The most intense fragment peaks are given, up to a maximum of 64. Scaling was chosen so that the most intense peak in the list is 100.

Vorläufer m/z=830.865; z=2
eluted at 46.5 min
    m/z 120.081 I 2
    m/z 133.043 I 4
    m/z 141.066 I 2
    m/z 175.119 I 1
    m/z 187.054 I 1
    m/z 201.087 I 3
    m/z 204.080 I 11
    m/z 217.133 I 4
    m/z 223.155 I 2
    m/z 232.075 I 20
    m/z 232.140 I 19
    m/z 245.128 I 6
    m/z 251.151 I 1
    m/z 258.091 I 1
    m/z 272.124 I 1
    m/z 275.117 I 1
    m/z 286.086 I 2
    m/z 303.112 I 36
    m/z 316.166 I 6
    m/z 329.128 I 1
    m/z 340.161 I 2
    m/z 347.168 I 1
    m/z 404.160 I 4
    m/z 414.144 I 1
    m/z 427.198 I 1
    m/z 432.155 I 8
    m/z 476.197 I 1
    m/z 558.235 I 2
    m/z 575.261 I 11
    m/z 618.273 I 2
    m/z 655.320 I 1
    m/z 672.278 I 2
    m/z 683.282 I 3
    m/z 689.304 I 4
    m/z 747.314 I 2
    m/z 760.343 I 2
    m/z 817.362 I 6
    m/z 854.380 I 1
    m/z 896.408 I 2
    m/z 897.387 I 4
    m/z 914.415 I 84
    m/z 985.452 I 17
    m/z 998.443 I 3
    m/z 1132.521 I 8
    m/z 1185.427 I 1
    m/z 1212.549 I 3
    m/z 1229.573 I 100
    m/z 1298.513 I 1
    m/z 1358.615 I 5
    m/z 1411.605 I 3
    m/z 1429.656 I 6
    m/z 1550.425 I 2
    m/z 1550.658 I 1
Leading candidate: C(cam)AAEPFAPGANPMN(deam)GR, probability 0.99
Modifications: carbamidomethylation on C1 and deamidation on N14 | Molecular formula: C69H105N21O23S2 | Share of listed intensity explained: 92% | Order not shown by the fragments: C1-A2, P12-M13
Matched peaks:
    m/z 120.081 I 2 [Imm-F]
    m/z 133.043 I 4 [a(1)]
    m/z 141.066 I 2 [unassigned]
    m/z 175.119 I 1 [y(1)]
    m/z 187.054 I 1 [unassigned]
    m/z 201.087 I 3 [internal AE]
    m/z 204.080 I 11 [a(2)]
    m/z 217.133 I 4 [internal PF-CO]
    m/z 223.155 I 2 [unassigned]
    m/z 232.075 I 20 [b(2)]
    m/z 232.140 I 19 [y(2)]
    m/z 245.128 I 6 [internal PF]
    m/z 251.151 I 1 [unassigned]
    m/z 258.091 I 1 [unassigned]
    m/z 272.124 I 1 [internal AAE]
    m/z 275.117 I 1 [a(3)]
    m/z 286.086 I 2 [unassigned]
    m/z 303.112 I 36 [b(3)]
    m/z 316.166 I 6 [internal PFA]
    m/z 329.128 I 1 [unassigned]
    m/z 340.161 I 2 [internal PGAN]
    m/z 347.168 I 1 [y(3)]
    m/z 404.160 I 4 [a(4)]
    m/z 414.144 I 1 [b(4)-H2O]
    m/z 427.198 I 1 [unassigned]
    m/z 432.155 I 8 [b(4)]
    m/z 476.197 I 1 [unassigned]
    m/z 558.235 I 2 [y(5)-NH3]
    m/z 575.261 I 11 [y(5)]
    m/z 618.273 I 2 [unassigned]
    m/z 655.320 I 1 [unassigned]
    m/z 672.278 I 2 [y(6)-NH3]
    m/z 683.282 I 3 [unassigned]
    m/z 689.304 I 4 [y(6)]
    m/z 747.314 I 2 [b(7)]
    m/z 760.343 I 2 [y(7)]
    m/z 817.362 I 6 [y(8)]
    m/z 854.380 I 1 [unassigned]
    m/z 896.408 I 2 [unassigned]
    m/z 897.387 I 4 [y(9)-NH3]
    m/z 914.415 I 84 [y(9)]
    m/z 985.452 I 17 [y(10)]
    m/z 998.443 I 3 [unassigned]
    m/z 1132.521 I 8 [y(11)]
    m/z 1185.427 I 1 [unassigned]
    m/z 1212.549 I 3 [y(12)-NH3]
    m/z 1229.573 I 100 [y(12)]
    m/z 1298.513 I 1 [unassigned]
    m/z 1358.615 I 5 [y(13)]
    m/z 1411.605 I 3 [unassigned]
    m/z 1429.656 I 6 [y(14)]
    m/z 1550.425 I 2 [unassigned]
    m/z 1550.658 I 1 [unassigned]

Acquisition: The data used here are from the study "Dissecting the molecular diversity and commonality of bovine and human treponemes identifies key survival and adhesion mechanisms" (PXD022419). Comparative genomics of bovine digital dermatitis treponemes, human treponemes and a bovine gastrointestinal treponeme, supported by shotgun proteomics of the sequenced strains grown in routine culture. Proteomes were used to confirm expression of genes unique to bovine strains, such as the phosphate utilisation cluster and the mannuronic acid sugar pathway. Sample details: organism: Treponema phagedenis; material: cell pellet. Proteins were cut into peptides with trypsin. The instrument was Q Exactive.